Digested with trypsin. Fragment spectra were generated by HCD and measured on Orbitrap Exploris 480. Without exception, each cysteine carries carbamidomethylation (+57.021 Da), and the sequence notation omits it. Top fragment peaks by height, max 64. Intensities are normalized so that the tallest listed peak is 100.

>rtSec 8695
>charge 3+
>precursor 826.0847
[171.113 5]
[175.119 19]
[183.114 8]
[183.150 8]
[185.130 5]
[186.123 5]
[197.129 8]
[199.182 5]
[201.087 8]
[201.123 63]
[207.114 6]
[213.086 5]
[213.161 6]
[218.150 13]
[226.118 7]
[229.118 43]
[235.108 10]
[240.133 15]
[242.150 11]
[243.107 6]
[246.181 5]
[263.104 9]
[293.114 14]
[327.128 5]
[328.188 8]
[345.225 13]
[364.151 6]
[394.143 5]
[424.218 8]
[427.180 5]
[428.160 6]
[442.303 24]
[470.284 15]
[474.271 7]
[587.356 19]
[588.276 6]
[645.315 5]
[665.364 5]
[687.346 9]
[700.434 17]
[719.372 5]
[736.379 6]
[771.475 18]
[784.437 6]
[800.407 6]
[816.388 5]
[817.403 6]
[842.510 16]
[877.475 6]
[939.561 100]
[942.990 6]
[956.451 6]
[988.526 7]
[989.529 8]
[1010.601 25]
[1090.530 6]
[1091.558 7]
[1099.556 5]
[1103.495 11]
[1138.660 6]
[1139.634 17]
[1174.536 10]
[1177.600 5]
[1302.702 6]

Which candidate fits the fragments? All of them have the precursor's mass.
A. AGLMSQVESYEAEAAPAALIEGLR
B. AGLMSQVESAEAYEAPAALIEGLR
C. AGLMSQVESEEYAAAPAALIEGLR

AGLMSQVESAEAYEAPAALIEGLR, listed as B. Matched b and y ions per candidate: 14 for A, 18 for B and 14 for C.

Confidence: near certain
What each peak is: 171.113 internal-GL, 175.119 y1, 185.130 internal-AL, 201.087 internal-AE, 201.123 internal-VE-CO, 207.114 internal-AY-CO, 229.118 internal-VE, 235.108 internal-AY, 240.133 internal-APA, 242.150 b3, 293.114 internal-YE, 345.225 y3, 364.151 internal-EAY, 470.284 y9^2+, 474.271 y4, 587.356 y5, 588.276 b6, 687.346 b7, 700.434 y6, 771.475 y7, 816.388 b8, 842.510 y8, 939.561 y9, 956.451 b10-H2O, 1010.601 y10, 1103.495 b11, 1139.634 y11, 1174.536 b12, 1302.702 y12